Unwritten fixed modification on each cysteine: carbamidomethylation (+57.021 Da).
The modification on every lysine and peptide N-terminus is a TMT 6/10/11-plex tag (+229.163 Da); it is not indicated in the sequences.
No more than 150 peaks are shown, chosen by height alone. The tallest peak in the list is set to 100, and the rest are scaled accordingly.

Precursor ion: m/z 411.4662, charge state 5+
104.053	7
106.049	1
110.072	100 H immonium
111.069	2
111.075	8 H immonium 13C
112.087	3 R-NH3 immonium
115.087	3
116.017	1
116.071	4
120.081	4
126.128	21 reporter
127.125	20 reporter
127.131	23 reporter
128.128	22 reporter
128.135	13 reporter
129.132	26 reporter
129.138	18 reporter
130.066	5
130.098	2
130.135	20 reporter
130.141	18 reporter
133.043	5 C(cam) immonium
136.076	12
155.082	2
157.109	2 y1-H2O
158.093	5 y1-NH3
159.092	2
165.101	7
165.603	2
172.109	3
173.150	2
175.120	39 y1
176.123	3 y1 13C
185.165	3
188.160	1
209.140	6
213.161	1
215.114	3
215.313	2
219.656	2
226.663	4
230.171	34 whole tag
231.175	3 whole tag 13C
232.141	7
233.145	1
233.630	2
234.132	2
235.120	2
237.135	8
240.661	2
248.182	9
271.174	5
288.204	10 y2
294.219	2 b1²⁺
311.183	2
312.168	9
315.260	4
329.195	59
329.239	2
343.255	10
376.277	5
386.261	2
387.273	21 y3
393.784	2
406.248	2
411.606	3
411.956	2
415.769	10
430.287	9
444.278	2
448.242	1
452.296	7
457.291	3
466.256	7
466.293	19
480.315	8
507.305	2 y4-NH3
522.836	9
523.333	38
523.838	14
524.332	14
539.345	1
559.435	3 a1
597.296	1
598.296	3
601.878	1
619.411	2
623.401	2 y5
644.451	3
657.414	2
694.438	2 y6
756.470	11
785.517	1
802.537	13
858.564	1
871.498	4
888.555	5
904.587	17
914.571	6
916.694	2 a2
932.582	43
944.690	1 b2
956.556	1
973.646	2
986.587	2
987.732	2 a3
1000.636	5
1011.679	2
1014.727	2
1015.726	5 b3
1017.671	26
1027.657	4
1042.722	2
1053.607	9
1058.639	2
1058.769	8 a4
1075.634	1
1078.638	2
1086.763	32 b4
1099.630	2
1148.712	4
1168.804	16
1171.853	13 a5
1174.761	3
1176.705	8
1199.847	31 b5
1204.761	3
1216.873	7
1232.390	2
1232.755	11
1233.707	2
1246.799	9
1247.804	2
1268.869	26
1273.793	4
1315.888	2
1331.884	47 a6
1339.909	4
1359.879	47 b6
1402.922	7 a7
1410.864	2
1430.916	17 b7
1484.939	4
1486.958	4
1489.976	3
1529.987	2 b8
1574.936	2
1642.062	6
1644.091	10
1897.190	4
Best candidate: KKAALCAVHVIR - secure
Modified residues: only the fixed ones
Monoisotopic mass: 2052.2963 Da
Precursor error: -0.8 ppm
Share of listed intensity explained: 49%
Bond coverage: 11 of 11
Observed mass: 2052.295 Da

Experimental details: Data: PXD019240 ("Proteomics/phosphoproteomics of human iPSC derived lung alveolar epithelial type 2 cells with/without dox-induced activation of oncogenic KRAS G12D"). This sample is of Homo sapiens origin. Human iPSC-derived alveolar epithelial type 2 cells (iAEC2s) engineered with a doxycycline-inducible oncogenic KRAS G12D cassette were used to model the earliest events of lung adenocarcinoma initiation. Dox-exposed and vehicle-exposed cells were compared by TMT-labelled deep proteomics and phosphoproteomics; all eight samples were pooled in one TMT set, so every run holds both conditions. Sample details: strain: iPSC line with NKX2-1 GFP and SFTPC tdTomato reporters; material: iPSC-derived alveolar epithelial type 2 cells; genotype: doxycycline-inducible KRAS G12D in AAVS1; extract: whole proteome; tmt mix: doxycycline vs vehicle. The proteins had been digested by trypsin. Instrument for these spectra: Q Exactive HF-X. These are deconvoluted peaks, so an ion of higher charge, the precursor included, can appear at its 1+ m/z.